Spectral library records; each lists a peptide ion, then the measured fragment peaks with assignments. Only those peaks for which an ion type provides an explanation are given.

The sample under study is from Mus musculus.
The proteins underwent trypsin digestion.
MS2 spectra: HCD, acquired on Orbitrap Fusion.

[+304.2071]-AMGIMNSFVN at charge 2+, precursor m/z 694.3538
104.053 18 imm. M
120.081 56 imm. F
232.130 8 y2
305.215 9 cleaved tag
376.253 15 b1
507.294 8 b2
564.316 51 b3
649.406 14 a4
677.400 100 b4
808.441 48 b5
922.484 13 b6
991.505 31 b7-H2O
1009.517 19 b7
ID confidence: 99%